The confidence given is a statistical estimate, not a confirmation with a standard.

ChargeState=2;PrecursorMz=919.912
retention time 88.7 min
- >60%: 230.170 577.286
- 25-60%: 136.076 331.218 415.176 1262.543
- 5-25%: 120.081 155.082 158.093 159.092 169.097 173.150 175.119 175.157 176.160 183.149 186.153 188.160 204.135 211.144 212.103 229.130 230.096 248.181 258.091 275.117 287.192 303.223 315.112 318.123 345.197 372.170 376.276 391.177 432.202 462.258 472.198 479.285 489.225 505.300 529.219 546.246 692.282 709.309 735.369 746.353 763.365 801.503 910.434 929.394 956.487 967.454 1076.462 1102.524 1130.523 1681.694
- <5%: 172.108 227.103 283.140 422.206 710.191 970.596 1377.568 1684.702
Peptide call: [+229.1629]-TMDWFGYYGGPC[+57.0215]R - 99%
Mods: a TMT 6/10/11-plex tag on the N-terminus and carbamidomethylation on C12; Formula: C81[13C]4H116N19[15N]O22S2; Calculated monoisotopic mass: 1837.8119 Da; Intensity explained: 74%; From protein: 4-hydroxy-2-oxoglutarate aldolase, mitochondrial (Hoga1, Q9DCU9); Residues: 285-297; Taxon: Mus musculus; Observed mass: 1837.809 Da
Fragment annotation: 175.119: y1, 432.202: y3, 489.225: y4, 546.246: y5, 709.309: y6, 929.394: y8, 1076.462: y9, 1262.543: y10, 1377.568: y11, 331.218: b1, 462.258: b2, 577.286: b3, 763.365: b4, 910.434: b5, 967.454: b6, 1130.523: b7, 158.093: y1-NH3, 318.123: y2-NH3, 415.176: y3-NH3, 472.198: y4-NH3, 529.219: y5-NH3, 692.282: y6-NH3, 303.223: a1, 735.369: a4, 1102.524: a7, 155.082: int(GP), 212.103: int(GGP), 230.096: int(PC[+57.0215]-CO), 258.091: int(PC[+57.0215]), 315.112: int(GPC[+57.0215]), 391.177: int(WFG), 120.081: F immonium, 136.076: Y immonium, 159.092: W immonium, 230.170: cleaved tag

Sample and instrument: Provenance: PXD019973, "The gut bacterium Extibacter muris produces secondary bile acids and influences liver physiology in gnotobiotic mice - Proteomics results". The specimen is from Mus musculus. Sample conditions: material: liver. Digestion was done with trypsin. Instrument | Q Exactive HF.